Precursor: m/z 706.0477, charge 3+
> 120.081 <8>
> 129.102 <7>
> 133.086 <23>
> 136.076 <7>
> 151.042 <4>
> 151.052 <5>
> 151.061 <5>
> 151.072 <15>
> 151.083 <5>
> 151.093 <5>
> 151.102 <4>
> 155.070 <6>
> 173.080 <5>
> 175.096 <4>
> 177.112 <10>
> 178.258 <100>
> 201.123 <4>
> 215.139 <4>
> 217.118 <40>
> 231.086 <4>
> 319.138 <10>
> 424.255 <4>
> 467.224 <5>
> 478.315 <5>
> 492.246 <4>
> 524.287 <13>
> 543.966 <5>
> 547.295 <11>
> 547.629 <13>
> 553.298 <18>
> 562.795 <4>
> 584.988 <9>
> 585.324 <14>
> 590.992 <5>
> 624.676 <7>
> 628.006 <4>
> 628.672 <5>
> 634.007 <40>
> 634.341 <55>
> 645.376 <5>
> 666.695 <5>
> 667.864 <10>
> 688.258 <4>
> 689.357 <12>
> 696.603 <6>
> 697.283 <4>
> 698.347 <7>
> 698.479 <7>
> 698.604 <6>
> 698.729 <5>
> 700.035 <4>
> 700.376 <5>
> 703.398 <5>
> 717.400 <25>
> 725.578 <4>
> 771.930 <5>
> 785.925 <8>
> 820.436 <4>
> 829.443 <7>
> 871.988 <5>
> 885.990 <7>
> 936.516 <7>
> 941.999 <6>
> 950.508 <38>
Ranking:
  SRDRFSYVLPLVHSLEPT, probability 90%
Modifications: none
Elemental formula: C96H150N26O28
Error: +4.7 ppm
Explained intensity: 26%
Backbone bonds with an ion: 7 of 17
Taxon: Homo sapiens
Neutral mass: 2115.121 Da
Order taken from the database: S1-L9, P10-L11, P17-T18
Assigned peaks: {"imm F": 120.08, "imm Y": 136.08, "y2": 217.12, "internal HSLE": 467.22, "b9^2+": 562.80, "b11^2+": 667.86, "prec-H2O^3+": 700.04, "prec-H2O^3+ 13C": 700.38, "b12^2+": 717.40, "b13^2+": 785.93, "b14-H2O^2+": 820.44, "b14^2+": 829.44, "b15^2+": 885.99, "b16-NH3^2+": 942.00, "b16^2+": 950.51}

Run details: Species: Homo sapiens. Conditions of this sample: material: brain tumor tissue; clinical group: medulloblastoma; extract: HLA class II immunoprecipitation (Tü39 and L243). The peptides were not produced by a protease digestion step. Mass spectrometer Orbitrap Fusion Lumos, fragmentation HCD.